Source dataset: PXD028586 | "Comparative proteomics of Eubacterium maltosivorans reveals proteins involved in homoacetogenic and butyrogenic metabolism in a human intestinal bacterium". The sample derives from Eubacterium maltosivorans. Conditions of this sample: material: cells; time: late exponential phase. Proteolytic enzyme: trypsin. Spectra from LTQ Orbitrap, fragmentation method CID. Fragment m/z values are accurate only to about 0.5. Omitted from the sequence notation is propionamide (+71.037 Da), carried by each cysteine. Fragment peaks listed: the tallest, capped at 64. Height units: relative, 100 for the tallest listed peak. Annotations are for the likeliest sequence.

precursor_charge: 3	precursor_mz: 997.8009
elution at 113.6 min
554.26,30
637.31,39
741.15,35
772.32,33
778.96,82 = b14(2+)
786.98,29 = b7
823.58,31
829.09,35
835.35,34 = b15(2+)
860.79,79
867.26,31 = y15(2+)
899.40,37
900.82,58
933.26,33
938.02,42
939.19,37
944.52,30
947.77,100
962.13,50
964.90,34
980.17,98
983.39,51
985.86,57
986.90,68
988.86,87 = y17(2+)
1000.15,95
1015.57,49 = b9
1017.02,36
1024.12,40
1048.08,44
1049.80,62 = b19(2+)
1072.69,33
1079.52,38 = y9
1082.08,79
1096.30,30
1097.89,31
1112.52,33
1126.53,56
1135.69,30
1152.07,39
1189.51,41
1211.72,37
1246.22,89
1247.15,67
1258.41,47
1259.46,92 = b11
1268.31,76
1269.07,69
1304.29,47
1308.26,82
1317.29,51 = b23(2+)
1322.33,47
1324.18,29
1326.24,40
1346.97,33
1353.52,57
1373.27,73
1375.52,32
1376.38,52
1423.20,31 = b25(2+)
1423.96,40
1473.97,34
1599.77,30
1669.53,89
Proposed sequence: VLESNEDLDDEPEAINEDAYANWIVK, probability 90%
Mods: none; Theoretical neutral mass: 2990.3669 Da; Mass error: +4.7 ppm; Matched intensity: 18%; Protein match: Glycine cleavage system H protein (gcvH, A0A4P9CAY5); Location: 77-102; Order not shown by the fragments: V1-D7, L8-D9, D10-E11, P12-A14, N16-E17, D18-A19, Y20-W23, I24-V25